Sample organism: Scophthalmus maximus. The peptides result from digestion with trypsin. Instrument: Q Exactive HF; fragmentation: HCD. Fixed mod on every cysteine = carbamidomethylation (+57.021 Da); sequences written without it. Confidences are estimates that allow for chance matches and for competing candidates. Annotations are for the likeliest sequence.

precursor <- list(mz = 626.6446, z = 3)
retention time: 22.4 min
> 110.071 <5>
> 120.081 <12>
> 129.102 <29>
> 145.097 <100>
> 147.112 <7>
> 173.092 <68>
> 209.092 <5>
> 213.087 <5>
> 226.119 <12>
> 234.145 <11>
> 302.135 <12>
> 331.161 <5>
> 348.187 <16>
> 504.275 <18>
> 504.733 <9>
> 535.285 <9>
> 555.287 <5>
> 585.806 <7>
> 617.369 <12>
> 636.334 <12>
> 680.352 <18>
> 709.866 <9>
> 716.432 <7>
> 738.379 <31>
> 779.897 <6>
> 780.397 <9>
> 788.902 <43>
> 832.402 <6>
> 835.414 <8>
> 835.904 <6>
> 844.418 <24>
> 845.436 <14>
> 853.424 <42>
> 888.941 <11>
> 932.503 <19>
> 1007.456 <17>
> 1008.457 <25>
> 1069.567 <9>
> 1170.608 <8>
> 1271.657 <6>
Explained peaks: a(2) 145.097; b(2) 173.092; y(15)(2+) 788.902; y(16)(2+) 853.424; y(14)(2+) 738.379; y(1)-H2O 129.102; y(16)-H2O(2+) 844.418; y(9) 932.503; y(5) 504.275; y(3) 348.187; b(3) 302.135; y(12)(2+) 636.334; imm F 120.081; y(17)(2+) 888.941; y(2) 234.145; y(15)-H2O(2+)+i 780.397; y(13)(2+) 709.866; y(10)(2+) 535.285; y(10) 1069.567; y(11) 1170.608; y(1) 147.112; y(11)(2+) 585.806; y(7) 716.432; y(12) 1271.657; y(15)-H2O(2+) 779.897; y(3)-NH3 331.161; imm H 110.071
Leading candidate: TAETGFTTHSEVLGVNSK
Probability: 0.99
Alternatives: -
Theoretical neutral mass: 1876.9167 Da; Mass error: -2.5 ppm; Explained intensity: 79%; Bonds covered: 14 of 17; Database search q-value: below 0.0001; Order not shown by the fragments: S10-E11, V12-L13, G14-V15